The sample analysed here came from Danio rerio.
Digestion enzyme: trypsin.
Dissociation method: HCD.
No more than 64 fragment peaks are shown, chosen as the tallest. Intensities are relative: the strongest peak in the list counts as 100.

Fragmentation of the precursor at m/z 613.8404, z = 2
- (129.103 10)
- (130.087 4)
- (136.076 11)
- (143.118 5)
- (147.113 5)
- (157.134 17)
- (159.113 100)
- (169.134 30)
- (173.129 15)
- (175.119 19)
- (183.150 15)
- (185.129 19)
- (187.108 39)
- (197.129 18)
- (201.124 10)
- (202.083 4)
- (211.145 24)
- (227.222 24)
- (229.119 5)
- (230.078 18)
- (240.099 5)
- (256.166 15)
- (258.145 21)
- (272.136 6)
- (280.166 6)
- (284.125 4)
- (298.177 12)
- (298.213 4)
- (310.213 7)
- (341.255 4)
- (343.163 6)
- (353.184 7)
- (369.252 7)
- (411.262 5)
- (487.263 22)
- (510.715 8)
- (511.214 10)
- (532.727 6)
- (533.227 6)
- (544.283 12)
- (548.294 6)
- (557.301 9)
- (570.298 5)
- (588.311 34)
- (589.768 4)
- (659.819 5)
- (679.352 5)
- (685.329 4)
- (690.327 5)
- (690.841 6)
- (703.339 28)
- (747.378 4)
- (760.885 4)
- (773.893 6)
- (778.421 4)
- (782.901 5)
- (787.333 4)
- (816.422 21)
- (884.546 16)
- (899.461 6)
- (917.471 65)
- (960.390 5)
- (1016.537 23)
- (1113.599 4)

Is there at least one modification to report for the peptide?
No modifications to list.

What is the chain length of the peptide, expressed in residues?
It has 11 residues.

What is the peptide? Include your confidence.
1) LPVTLDTPTNR (0.99)

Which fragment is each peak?
y8 (917.471), y5 (588.311), y6 (703.339), b2 (211.145), y9 (1016.537), y4 (487.263), y7 (816.422), y1 (175.119), a2 (183.150), internal-PVT (298.177), y10++ (557.301), b3 (310.213), y2-NH3 (272.136), y8-H2O (899.461), internal-PVT-H2O (280.166), y10-H2O++ (548.294), b4 (411.262), y5-H2O (570.298), y10 (1113.599), y6-H2O (685.329)